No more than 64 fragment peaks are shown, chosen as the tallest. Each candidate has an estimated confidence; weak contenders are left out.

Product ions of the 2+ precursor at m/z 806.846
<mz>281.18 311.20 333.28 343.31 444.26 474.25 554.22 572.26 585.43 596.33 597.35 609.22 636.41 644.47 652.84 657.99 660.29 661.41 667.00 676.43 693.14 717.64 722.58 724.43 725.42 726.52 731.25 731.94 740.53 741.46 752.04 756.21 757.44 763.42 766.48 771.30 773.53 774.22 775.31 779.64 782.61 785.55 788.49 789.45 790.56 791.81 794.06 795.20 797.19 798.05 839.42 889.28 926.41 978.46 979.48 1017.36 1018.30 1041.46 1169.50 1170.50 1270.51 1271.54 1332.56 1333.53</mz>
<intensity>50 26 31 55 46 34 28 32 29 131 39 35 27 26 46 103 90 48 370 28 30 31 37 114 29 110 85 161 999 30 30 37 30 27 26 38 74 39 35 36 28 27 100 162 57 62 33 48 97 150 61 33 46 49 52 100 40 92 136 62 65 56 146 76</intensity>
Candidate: ARDPGVQDSDQYFD [99%]
Calculated monoisotopic mass: 1611.6801 Da
Share of listed intensity explained: 61%
Bond coverage: 10 of 13
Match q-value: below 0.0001
Neutral mass: 1611.677 Da
Stretches of unproven order: R2-D3, P4-V6
Peak labels:
740.53	b13++
667.00	b12++
798.05	parent-H2O++
1332.56	b12+
1169.50	b11+
596.33	b6+
724.43	b7+
1017.36	y8+
1041.46	b10+
1333.53	b12+ isotope
1270.51	y11+
1170.50	b11+ isotope
839.42	b8+
1271.54	y11+ isotope
343.31	b3+
281.18	y2+
444.26	y3+
926.41	b9+
1018.30	y8+ isotope
774.22	y6+
597.35	b6+ isotope
771.30	y13++
756.21	y6-H2O+
889.28	y7+
572.26	y4+
725.42	b7+ isotope
554.22	y4-H2O+

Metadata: Species: Magallana gigas. The sample: material: gill mitochondria; extract: phosphoprotein-enriched mitochondrial proteins. The proteins had been digested by trypsin. Fragment tolerance: 0.5 m/z.